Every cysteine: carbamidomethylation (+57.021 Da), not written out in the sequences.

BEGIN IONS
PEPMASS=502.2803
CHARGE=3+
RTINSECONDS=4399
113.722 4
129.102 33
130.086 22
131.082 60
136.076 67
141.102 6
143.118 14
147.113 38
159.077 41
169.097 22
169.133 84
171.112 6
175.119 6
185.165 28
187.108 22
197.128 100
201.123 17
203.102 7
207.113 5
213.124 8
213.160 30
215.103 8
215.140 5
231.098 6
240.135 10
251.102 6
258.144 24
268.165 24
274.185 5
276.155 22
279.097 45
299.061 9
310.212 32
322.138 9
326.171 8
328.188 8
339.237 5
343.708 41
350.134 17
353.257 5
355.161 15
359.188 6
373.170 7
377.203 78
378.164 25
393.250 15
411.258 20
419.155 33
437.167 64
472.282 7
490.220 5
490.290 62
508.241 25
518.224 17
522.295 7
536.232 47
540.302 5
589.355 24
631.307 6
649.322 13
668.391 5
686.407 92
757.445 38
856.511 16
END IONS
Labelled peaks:
* 147.113 = y1+ +K
* 276.155 = y2+ +E
* 377.203 = y3+ +T
* 490.290 = y4+ +I
* 589.355 = y5+ +V
* 686.407 = y6+ +P
* 343.708 = y6++
* 757.445 = y7+ +A
* 856.511 = y8+ +V
* 159.077 = b2+ +SA
* 322.138 = b3+ +Y
* 437.167 = b4+ +D
* 536.232 = b5+ +V
* 649.322 = b6+ +I
* 129.102 = y1-H2O+
* 130.086 = y1-NH3+
* 258.144 = y2-H2O+
* 359.188 = y3-H2O+
* 668.391 = y6-H2O+
* 419.155 = b4-H2O+
* 518.224 = b5-H2O+
* 631.307 = b6-H2O+
* 131.082 = a2+
* 508.241 = a5+
* 141.102 = int. AP-CO
* 143.118 = int. VA-CO
* 169.097 = int. AP
* 169.133 = int. PV-CO
* 171.112 = int. VA
* 185.165 = int. VI-CO
* 187.108 = int. DV-CO
* 197.128 = int. PV
* 203.102 = int. TE-CO
* 213.160 = int. VI
* 215.103 = int. DV
* 215.140 = int. IT
* 231.098 = int. TE
* 251.102 = int. YD-CO
* 268.165 = int. VAP
* 279.097 = int. YD
* 310.212 = int. PVI
* 328.188 = int. DVI
* 350.134 = int. AYD
* 378.164 = int. YDV
* 411.258 = int. PVIT
* 540.302 = int. PVITE
* 136.076 = imm(Y)
Best hit: SAYDVIVAPVITEK, very high
PTMs: none
Formula: C69H113N15O22
Error: +0.4 ppm
Cleavages seen: 12 of 13
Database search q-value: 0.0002
Measured neutral mass: 1503.819 Da

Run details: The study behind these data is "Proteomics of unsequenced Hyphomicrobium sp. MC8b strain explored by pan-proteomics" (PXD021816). Biological source: Hyphomicrobium sp. MC8b. Digestion was done with trypsin. MS/MS acquired on Q Exactive HF.